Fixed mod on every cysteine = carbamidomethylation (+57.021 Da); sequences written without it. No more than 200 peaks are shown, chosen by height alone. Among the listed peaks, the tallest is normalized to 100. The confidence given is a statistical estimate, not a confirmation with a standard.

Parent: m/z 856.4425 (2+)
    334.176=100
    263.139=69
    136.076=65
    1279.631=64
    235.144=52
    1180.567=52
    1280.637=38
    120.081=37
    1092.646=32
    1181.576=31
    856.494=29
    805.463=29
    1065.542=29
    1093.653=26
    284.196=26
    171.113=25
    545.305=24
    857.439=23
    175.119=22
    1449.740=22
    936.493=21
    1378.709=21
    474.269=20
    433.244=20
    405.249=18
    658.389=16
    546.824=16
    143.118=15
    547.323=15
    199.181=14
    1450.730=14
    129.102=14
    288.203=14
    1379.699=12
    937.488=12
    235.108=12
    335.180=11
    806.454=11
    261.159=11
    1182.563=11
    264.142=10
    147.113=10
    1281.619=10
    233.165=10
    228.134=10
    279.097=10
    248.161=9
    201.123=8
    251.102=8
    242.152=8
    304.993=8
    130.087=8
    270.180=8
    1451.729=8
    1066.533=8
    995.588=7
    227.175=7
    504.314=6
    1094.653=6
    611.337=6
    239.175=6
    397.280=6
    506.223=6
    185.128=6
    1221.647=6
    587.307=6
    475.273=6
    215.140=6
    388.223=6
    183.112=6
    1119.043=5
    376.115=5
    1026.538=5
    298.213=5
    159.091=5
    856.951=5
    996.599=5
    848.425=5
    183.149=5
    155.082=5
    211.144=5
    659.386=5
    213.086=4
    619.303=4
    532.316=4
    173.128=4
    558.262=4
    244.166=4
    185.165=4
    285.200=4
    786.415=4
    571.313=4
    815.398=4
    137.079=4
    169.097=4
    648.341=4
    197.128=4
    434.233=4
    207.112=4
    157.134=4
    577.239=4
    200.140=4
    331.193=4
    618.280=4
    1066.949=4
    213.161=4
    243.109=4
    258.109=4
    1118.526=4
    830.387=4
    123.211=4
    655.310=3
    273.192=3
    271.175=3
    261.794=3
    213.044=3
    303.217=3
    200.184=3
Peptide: VYAVVDEMFLAGEIR
Estimated probability: 0.99
Matched intensity: 61%; Cleavages seen: 12 of 14; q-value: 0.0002; Order not fixed by the main ion series: V1-Y2, G12-E13
Matched peaks:
120.08 → immonium F
136.08 → immonium Y
137.08 → immonium Y isotope
143.12 → int(AV-CO)
157.13 → int(LA-CO)
171.11 → int(AV)
175.12 → y(1)+
185.13 → int(LA)
207.11 → int(YA-CO)
233.17 → int(FL-CO)
235.11 → int(YA)
235.14 → a(2)+
242.15 → int(LAG)
258.11 → int(AGE)
261.16 → int(FL)
263.14 → b(2)+
264.14 → b(2)+ isotope
270.18 → int(AVV)
271.18 → y(2)-NH3+
288.20 → y(2)+
334.18 → b(3)+
335.18 → b(3)+ isotope
376.12 → int(DEM)
405.25 → a(4)+
433.24 → b(4)+
474.27 → y(4)+
475.27 → y(4)+ isotope
532.32 → b(5)+
545.31 → y(5)+
658.39 → y(6)+
659.39 → y(6)+ isotope
805.46 → y(7)+
936.49 → y(8)+
937.49 → y(8)+ isotope
1065.54 → y(9)+
1180.57 → y(10)+
1181.58 → y(10)+ isotope
1279.63 → y(11)+
1280.64 → y(11)+ isotope
1378.71 → y(12)+
1449.74 → y(13)+

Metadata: Cleaved with trypsin. Measured on Q Exactive HF-X (HCD).